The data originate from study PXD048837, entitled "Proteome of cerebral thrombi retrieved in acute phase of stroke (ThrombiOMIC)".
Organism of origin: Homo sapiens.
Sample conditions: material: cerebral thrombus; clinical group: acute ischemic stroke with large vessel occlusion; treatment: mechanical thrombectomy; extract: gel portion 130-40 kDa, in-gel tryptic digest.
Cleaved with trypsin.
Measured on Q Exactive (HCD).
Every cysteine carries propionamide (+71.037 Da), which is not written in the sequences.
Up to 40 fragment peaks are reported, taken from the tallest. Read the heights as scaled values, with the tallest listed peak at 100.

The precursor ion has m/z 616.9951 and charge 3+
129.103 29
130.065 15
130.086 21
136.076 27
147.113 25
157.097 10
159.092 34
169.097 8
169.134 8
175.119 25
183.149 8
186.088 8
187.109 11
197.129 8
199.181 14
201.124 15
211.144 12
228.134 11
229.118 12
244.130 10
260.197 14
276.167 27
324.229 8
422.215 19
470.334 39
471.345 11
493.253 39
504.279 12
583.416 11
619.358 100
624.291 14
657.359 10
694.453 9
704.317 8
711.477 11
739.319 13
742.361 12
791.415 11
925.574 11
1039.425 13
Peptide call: HGAGVAMDGQDVQLPLLK
Match probability: 99%
Lower-ranked matches: -
Modified residues: none; Error: +3.8 ppm; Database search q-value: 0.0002; Protein: von Willebrand factor (VWF, P04275); Residues: 460-477
Peak identities:
129.103 29 y1-H2O
130.065 15 n/a
130.086 21 y1-NH3
136.076 27 n/a
147.113 25 y1
157.097 10 n/a
159.092 34 n/a
169.097 8 n/a
169.134 8 n/a
175.119 25 n/a
183.149 8 n/a
186.088 8 GAG internal
187.109 11 n/a
197.129 8 n/a
199.181 14 n/a
201.124 15 n/a
211.144 12 n/a
228.134 11 AGV internal
229.118 12 n/a
244.130 10 n/a
260.197 14 y2
276.167 27 n/a
324.229 8 LPL internal
422.215 19 b5
470.334 39 y4
471.345 11 n/a
493.253 39 b6
504.279 12 n/a
583.416 11 y5
619.358 100 n/a
624.291 14 b7
657.359 10 n/a
694.453 9 y6-NH3
704.317 8 n/a
711.477 11 y6
739.319 13 b8
742.361 12 n/a
791.415 11 n/a
925.574 11 y8
1039.425 13 b11